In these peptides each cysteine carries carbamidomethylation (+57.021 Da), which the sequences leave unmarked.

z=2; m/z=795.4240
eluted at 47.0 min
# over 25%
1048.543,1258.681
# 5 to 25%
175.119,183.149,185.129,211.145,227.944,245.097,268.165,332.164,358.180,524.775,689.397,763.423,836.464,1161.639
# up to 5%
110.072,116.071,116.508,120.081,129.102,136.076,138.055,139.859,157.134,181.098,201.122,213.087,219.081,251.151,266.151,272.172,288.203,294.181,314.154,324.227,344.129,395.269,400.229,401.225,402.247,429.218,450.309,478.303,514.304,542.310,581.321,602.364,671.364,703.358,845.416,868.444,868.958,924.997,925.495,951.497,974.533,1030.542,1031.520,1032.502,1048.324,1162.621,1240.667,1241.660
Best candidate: IAM(+15.99)PLPN(+0.98)FSSLNLR, probability 99%
Theoretical neutral mass: 1588.8283 Da
Mass error: +3.2 ppm
Explained intensity: 81%
Bond coverage: 11 of 13
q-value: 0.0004
Protein's organism: Heterocephalus glaber
Order not shown by the fragments: I1-A2, S10-L11
Identified fragments:
175.12 → y1
288.20 → y2
402.25 → y3
602.36 → y5
689.40 → y6
836.46 → y7
951.50 → y8
1048.54 → y9
524.78 → y9(2+)
1161.64 → y10
581.32 → y10(2+)
1258.68 → y11
703.36 → y12(2+)
185.13 → b2
332.16 → b3
429.22 → b4
1030.54 → y9-H2O
1031.52 → y9-NH3
1240.67 → y11-H2O
1241.66 → y11-NH3
671.36 → y12-CH4SO(2+)
268.17 → b3-CH4SO
314.15 → b3-H2O
478.30 → b5-CH4SO
157.13 → a2
401.23 → a4
763.42 → prec-CH4SO(2+)
183.15 → int. PL-CO
201.12 → int. SL
211.15 → int. PL
213.09 → int. PN(+0.98)
219.08 → int. AM(+15.99)
245.10 → int. M(+15.99)P
358.18 → int. M(+15.99)PL
120.08 → Imm-F

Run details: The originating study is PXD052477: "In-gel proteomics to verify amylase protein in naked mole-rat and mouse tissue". Species in the dataset: Mus musculus and Heterocephalus glaber. Recorded for this sample: extract: in-gel tryptic digest. The protease here was trypsin. Setup: Orbitrap Exploris 480, HCD.